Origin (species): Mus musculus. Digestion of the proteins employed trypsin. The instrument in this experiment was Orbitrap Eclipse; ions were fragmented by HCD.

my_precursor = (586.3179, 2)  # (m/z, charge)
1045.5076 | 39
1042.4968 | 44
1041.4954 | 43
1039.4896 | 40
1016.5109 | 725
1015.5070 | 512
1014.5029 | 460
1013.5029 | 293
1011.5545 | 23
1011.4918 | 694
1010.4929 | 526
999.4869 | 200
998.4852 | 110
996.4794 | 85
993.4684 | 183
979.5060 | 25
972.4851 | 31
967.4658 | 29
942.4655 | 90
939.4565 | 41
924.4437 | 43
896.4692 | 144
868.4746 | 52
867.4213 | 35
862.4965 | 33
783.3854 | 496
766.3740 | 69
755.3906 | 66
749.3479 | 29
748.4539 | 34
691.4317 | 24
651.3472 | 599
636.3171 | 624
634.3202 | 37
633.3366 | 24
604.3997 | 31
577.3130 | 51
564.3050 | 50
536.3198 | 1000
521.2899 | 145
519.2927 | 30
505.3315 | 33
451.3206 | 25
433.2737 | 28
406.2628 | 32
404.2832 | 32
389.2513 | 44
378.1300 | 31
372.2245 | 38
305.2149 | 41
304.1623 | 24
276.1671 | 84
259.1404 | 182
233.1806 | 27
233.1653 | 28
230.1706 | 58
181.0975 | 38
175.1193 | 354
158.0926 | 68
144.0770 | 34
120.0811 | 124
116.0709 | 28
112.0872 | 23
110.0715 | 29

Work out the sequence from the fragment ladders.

The precursor ion at m/z 586.3179 carries charge 2+, so its neutral mass is 1170.621 Da.

y fragments, read from the C-terminus, starting with one water and one proton (19.018):
y1 175.1193: +156.1015 = R
y2 276.1671: +101.0478 = T
y3 389.2513: +113.0842 = L/I
y4 536.3198: +147.0685 = F
y5 651.3472: +115.0274 = D
y6 766.3740: +115.0268 = D
MH+ - last y ion: 405.25 = T with the terminal +304.21

b ions, from the N-terminus, starting at a proton (1.007):
b1 406.2628: +405.2555 = T with the terminal +304.21
b2 521.2899: +115.0271 = D
b3 636.3171: +115.0272 = D
b4 783.3854: +147.0683 = F
b5 896.4692: +113.0838 = L/I
Mass difference, last b ion to MH+ minus H2O: 257.15 = a gap that may be R + T (this step gives no order)

The matched peptide is [TMTpro]-TDDFITR, calculated mass 1170.621 Da. Caveat: nothing in these steps tells L from I.

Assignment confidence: high
Peak annotations: [(112.09, "immonium R-NH3"), (120.08, "immonium F"), (158.09, "y1-NH3"), (175.12, "y1"), (259.14, "y2-NH3"), (276.17, "y2"), (305.21, "intact tag"), (372.22, "y3-NH3"), (378.13, "int. DDF"), (389.25, "y3"), (406.26, "b1"), (519.29, "y4-NH3"), (521.29, "b2"), (536.32, "y4"), (577.31, "prec-H2O 2+"), (633.34, "y5-H2O"), (634.32, "y5-NH3"), (636.32, "b3"), (651.35, "y5"), (749.35, "y6-NH3"), (755.39, "a4"), (766.37, "y6"), (783.39, "b4"), (868.47, "a5"), (896.47, "b5"), (979.51, "b6-H2O")]